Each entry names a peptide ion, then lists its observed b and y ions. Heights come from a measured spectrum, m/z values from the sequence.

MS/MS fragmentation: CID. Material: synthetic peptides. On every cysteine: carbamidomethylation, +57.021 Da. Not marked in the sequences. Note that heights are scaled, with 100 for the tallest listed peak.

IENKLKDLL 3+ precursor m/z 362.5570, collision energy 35
<pre>
(132.102, 9) <y1>
(243.134, 16) <b2>
(243.140, 16) <b4++>
(245.186, 3) <y2>
(299.682, 1) <b5++>
(301.200, 5) <y5++>
(365.247, 1) <y6++>
(421.243, 6) <b7++>
(422.269, 41) <y7++>
(477.785, 100) <b8++>
(485.272, 3) <b4>
(486.790, 88) <y8++>
(488.308, 10) <y4>
(598.356, 1) <b5>
(601.392, 3) <y5>
(726.451, 1) <b6>
(729.487, 1) <y6>
(841.478, 2) <b7>
(843.530, 1) <y7>
</pre>

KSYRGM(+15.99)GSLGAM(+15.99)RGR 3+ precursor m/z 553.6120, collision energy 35
<pre>
(175.119, 5) <y1>
(194.624, 3) <y3++>
(216.134, 5) <b2>
(232.140, 9) <y2>
(268.142, 3) <y4++>
(268.153, 3) <b4++>
(303.661, 4) <y5++>
(332.171, 13) <y6++>
(370.181, 2) <b6++>
(379.198, 2) <b3>
(388.713, 14) <y7++>
(442.208, 13) <b8++>
(460.740, 36) <y9++>
(498.750, 100) <b9++>
(535.277, 51) <y4>
(535.299, 51) <b4>
(562.769, 33) <y11++>
(562.779, 33) <b11++>
(592.320, 4) <b5>
(606.314, 3) <y5>
(636.297, 3) <b12++>
(640.819, 7) <y12++>
(663.336, 17) <y6>
(714.348, 31) <b13++>
(722.351, 8) <y13++>
(739.356, 7) <b6>
(742.858, 55) <b14++>
(765.867, 13) <y14++>
(776.420, 1) <y7>
(796.377, 1) <b7>
(883.409, 3) <b8>
(920.473, 1) <y9>
(996.493, 7) <b9>
(1124.530, 1) <y11>
(1124.552, 1) <b11>
(1271.587, 1) <b12>
</pre>

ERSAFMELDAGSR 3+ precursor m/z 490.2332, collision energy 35
<pre>
(143.579, 1) <b2++>
(175.119, 5) <y1>
(187.095, 1) <b3++>
(195.608, 1) <y4++>
(222.614, 1) <b4++>
(253.122, 3) <y5++>
(262.151, 9) <y2>
(286.151, 1) <b2>
(296.148, 2) <b5++>
(309.664, 20) <y6++>
(319.172, 68) <y3>
(361.668, 9) <b6++>
(373.183, 2) <b3>
(374.185, 8) <y7++>
(390.210, 46) <y4>
(426.189, 29) <b7++>
(439.705, 11) <y8++>
(444.220, 4) <b4>
(482.731, 100) <b8++>
(505.237, 100) <y5>
(513.240, 3) <y9++>
(540.245, 56) <b9++>
(548.758, 2) <y10++>
(575.763, 54) <b10++>
(591.289, 13) <b5>
(592.274, 5) <y11++>
(604.274, 13) <b11++>
(618.321, 31) <y6>
(647.790, 5) <b12++>
(670.325, 2) <y12++>
(722.329, 13) <b6>
(747.363, 12) <y7>
(851.372, 22) <b7>
(878.404, 1) <y8>
(964.456, 2) <b8>
(1079.483, 1) <b9>
</pre>

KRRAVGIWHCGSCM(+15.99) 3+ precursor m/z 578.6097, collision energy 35
<pre>
(166.053, 6) <y1>
(221.156, 1) <b3++>
(256.674, 1) <b4++>
(285.203, 1) <b2>
(306.209, 1) <b5++>
(326.084, 13) <y2>
(334.719, 2) <b6++>
(391.261, 10) <b7++>
(413.116, 9) <y3>
(441.304, 17) <b3>
(477.157, 3) <y7++>
(512.342, 11) <b4>
(533.699, 4) <y8++>
(552.831, 76) <b9++>
(562.210, 5) <y9++>
(611.410, 2) <b5>
(630.168, 22) <y5>
(632.846, 11) <b10++>
(647.262, 6) <y11++>
(661.357, 17) <b11++>
(668.431, 2) <b6>
(704.873, 23) <b12++>
(725.313, 4) <y12++>
(767.227, 16) <y6>
(781.516, 7) <b7>
(784.888, 100) <b13++>
(803.363, 9) <y13++>
(953.306, 3) <y7>
(967.595, 2) <b8>
(1066.390, 1) <y8>
(1104.654, 1) <b9>
(1123.412, 1) <y9>
(1222.480, 1) <y10>
(1264.684, 1) <b10>
(1293.517, 1) <y11>
(1321.706, 1) <b11>
(1408.738, 1) <b12>
(1449.618, 1) <y12>
</pre>